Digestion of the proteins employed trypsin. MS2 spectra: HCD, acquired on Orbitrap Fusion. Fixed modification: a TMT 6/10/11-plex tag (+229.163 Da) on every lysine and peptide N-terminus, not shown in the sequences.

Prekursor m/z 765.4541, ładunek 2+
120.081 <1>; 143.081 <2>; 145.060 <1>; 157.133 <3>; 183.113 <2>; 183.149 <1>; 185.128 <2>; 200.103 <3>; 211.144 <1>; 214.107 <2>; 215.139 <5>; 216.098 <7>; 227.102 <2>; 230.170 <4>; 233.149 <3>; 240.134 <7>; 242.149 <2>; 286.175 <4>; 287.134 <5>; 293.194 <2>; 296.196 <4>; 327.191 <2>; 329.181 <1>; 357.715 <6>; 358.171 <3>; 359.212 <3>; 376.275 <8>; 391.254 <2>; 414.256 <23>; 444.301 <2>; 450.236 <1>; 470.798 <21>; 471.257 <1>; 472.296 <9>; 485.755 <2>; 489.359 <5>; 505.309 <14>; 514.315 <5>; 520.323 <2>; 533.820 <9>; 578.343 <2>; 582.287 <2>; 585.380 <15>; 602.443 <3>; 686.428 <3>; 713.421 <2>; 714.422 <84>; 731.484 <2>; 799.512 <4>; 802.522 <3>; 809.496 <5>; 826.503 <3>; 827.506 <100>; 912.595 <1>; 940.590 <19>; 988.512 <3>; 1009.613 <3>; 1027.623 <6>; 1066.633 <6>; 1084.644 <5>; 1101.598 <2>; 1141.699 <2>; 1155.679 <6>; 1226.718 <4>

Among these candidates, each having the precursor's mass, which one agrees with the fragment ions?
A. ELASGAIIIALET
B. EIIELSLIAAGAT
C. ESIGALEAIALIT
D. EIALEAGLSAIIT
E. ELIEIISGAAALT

E, sequence ELIEIISGAAALT.

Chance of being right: 0.99
Fragment annotation: 143.081: int(AA) | 145.060: int(SG) | 157.133: int(AL-28) | 185.128: int(AL) | 200.103: int(GAA) | 215.139: y2-18 | 216.098: int(SGA) | 230.170: whole tag | 233.149: y2 | 286.175: y3-18 | 287.134: int(SGAA) | 329.181: int(ISGA) | 359.212: b1 | 444.301: a2 | 472.296: b2 | 585.380: b3 | 686.428: a4 | 714.422: b4 | 799.512: a5 | 809.496: b5-18 | 827.506: b5 | 912.595: a6 | 940.590: b6 | 1009.613: b7-18 | 1027.623: b7 | 1066.633: b8-18 | 1084.644: b8 | 1155.679: b9 | 1226.718: b10